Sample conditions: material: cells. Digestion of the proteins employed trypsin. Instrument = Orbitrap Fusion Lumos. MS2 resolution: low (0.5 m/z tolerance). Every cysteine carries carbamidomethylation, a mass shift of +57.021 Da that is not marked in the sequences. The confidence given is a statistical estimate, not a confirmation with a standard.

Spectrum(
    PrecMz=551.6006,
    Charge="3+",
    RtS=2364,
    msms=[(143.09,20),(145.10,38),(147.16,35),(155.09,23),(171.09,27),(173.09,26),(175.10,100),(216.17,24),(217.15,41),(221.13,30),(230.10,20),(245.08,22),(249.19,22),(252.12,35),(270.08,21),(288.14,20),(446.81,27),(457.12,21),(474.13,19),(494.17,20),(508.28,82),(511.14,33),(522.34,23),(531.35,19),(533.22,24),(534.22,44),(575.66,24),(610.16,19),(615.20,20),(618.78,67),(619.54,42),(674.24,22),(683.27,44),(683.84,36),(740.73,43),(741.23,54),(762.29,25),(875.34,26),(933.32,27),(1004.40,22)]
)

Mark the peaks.
m/z 175.10: y1
m/z 252.12: y4^2+
m/z 446.81: y7^2+
m/z 618.78: y10^2+
m/z 683.27: y11^2+
m/z 741.23: y12^2+
m/z 173.09: b2
m/z 288.14: b3
m/z 762.29: y6-NH3
m/z 155.09: b2-H2O
m/z 270.08: b3-H2O
m/z 145.10: a2
m/z 511.14: y8^2+ or b9^2+
m/z 575.66: y9^2+ or b10^2+
m/z 615.20: b6-NH3 or y5-NH3
m/z 1004.40: y8-NH3 or b9-NH3

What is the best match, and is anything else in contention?
1. ATDESKELFEGRDR | 99%

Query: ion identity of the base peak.
That peak, m/z 175.10, is y1: the last residue (R), charge 1+.